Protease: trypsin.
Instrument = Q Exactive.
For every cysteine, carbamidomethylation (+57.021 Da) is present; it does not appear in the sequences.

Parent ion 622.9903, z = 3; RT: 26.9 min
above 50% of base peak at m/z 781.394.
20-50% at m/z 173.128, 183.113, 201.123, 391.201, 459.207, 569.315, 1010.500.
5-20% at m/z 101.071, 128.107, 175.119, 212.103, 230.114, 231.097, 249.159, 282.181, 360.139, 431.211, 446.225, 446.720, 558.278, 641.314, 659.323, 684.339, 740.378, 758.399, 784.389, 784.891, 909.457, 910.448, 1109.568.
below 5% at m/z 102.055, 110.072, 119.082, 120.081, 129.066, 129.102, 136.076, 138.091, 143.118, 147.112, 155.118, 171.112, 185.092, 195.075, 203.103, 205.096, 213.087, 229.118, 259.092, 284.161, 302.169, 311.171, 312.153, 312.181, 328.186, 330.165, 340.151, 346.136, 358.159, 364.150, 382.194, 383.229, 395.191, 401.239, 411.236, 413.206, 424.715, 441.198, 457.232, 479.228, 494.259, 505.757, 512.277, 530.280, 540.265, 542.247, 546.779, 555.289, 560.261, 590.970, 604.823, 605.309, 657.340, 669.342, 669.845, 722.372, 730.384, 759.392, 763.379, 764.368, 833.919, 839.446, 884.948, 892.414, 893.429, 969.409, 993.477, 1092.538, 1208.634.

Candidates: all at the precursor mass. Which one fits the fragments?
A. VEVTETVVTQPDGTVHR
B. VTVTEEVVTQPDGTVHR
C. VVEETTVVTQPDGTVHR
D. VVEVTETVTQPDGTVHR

VTVTEEVVTQPDGTVHR, candidate B.

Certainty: near certain
What each peak is: 101.071: imm(Q) | 102.055: imm(E) | 110.072: imm(H) | 173.128: a2 | 175.119: y1 | 183.113: b2-H2O | 185.092: internal PD-CO | 201.123: b2 | 203.103: internal TE-CO | 212.103: internal TQ-H2O | 213.087: internal PD | 229.118: internal EV | 230.114: internal TQ | 231.097: internal TE | 259.092: internal EE | 282.181: b3-H2O | 284.161: internal TVT-H2O | 302.169: internal TVT | 312.153: internal VTE-H2O | 312.181: y2 | 328.186: internal EVV | 330.165: internal VTE | 340.151: internal EEV-H2O | 358.159: internal EEV | 360.139: internal TEE | 382.194: y7-H2O 2+ | 383.229: b4-H2O | 391.201: y7 2+ | 401.239: b4 | 431.211: internal TVTE | 446.225: y8-H2O 2+ | 446.720: y8-NH3 2+ | 457.232: internal EEVV | 459.207: internal VTEE | 505.757: y9 2+ | 512.277: b5-H2O | 530.280: b5 | 546.779: y10-NH3 2+ | 555.289: y10 2+ | 569.315: y5 | 604.823: y11 2+ | 641.314: b6-H2O | 659.323: b6 | 669.342: y12 2+ | 669.845: y12 2+ isotope | 684.339: y6 | 740.378: b7-H2O | 758.399: b7 | 763.379: y7-H2O | 764.368: y7-NH3 | 781.394: y7 | 784.389: y14 2+ | 784.891: y14 2+ isotope | 833.919: y15 2+ | 839.446: b8-H2O | 909.457: y8 | 993.477: y9-NH3 | 1010.500: y9 | 1092.538: y10-NH3 | 1109.568: y10 | 1208.634: y11